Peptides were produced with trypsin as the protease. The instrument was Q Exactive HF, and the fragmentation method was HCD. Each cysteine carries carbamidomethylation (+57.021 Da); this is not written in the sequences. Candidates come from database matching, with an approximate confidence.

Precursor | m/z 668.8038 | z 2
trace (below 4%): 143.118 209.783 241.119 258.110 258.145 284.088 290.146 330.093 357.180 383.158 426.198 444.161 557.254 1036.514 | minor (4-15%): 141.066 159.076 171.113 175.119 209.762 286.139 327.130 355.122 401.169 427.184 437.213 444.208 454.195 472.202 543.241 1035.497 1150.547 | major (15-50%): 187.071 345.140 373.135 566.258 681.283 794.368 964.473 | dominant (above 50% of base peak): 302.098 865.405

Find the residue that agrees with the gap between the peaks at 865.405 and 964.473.
Subtraction gives 99.068, which matches the residue mass of valine (V) (99.068).

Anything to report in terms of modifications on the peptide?
No reportable modification.

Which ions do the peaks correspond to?
y1 175.12
y2 290.15
y3 437.21
y4 566.26
y5 681.28
y6 794.37
y7 865.41
y8 964.47
y10 1150.55
b2 187.07
b3 302.10
b4 373.14
b5 472.20
b6 543.24
b3-H2O 284.09
b4-H2O 355.12
b5-H2O 454.20
a2 159.08
a4 345.14
a5 444.21
AV-CO internal 143.12
AV internal 171.11
DAV internal 286.14
DDAV internal 401.17

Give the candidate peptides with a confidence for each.
1. ADDAVAIDEFDR (high, 99%)

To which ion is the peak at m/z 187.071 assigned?
The identity of the m/z 187.071 peak is b2: the first 2 residues (AD), charge 1+.

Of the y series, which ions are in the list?
y1, y2, y3, y4, y5, y6, y7, y8 and y10.